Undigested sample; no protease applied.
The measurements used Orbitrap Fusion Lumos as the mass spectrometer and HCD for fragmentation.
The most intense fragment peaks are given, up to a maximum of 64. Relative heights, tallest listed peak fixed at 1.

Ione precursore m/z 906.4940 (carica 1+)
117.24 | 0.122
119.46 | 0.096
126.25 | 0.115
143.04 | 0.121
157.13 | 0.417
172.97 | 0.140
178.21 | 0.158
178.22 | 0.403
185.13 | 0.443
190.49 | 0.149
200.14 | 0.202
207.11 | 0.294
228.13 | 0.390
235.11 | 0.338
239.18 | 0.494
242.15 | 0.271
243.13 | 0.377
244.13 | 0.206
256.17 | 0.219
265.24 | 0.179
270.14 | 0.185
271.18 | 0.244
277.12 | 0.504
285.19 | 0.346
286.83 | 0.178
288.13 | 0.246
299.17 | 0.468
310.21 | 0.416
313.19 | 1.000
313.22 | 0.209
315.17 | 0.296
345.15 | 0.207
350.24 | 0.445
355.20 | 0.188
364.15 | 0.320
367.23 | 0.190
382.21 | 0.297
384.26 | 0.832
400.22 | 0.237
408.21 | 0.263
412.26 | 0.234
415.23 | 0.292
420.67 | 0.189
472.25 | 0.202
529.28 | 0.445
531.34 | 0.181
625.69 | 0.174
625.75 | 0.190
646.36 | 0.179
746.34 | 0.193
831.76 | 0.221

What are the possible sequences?
ALAGVSFEI
Confidence: 0.98
Other candidates: none close

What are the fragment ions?
y3 = 408.21, b2 = 185.13, b3 = 256.17, b4 = 313.19, b5 = 412.26, b7 = 646.36, y2-H2O = 243.13, a2 = 157.13, a4 = 285.19, a5 = 384.26

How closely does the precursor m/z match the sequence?
A theoretical m/z of 906.4931 puts the error at +1.0 ppm.

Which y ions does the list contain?
y3.